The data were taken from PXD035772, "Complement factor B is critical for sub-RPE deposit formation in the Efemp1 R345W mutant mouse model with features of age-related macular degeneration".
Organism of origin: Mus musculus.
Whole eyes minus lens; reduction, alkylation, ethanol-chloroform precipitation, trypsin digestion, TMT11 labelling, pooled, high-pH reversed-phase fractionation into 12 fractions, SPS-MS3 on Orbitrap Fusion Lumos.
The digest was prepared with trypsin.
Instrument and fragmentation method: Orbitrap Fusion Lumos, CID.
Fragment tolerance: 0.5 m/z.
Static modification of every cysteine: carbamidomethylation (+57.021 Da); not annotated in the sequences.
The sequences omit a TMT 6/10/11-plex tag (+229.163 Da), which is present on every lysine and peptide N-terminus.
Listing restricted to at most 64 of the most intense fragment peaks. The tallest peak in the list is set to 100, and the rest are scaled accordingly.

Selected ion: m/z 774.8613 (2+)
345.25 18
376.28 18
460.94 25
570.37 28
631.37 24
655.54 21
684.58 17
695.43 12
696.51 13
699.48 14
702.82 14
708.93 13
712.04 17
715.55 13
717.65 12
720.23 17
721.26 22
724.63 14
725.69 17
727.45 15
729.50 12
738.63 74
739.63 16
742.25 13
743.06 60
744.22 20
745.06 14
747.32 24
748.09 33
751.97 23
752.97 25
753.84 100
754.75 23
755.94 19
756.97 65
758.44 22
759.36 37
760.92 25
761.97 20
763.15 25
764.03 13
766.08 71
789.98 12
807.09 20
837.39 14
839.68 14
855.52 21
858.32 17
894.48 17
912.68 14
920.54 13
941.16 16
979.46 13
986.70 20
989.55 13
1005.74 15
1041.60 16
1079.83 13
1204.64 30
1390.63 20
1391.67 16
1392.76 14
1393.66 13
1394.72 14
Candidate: DYFSLMNCNR
Confidence in the match: secure, 98%
Alternative assignments: none
Calculated monoisotopic mass: 1547.7064 Da
Mass error: +1.1 ppm
Measured neutral mass: 1547.708 Da
Stretches of unproven order: S4-L5, N7-R10
Annotation: 345.25: b1; 655.54: b3; 766.08: parent-H2O++; 855.52: b5; 894.48: y7; 986.70: b6; 1041.60: y8; 1204.64: y9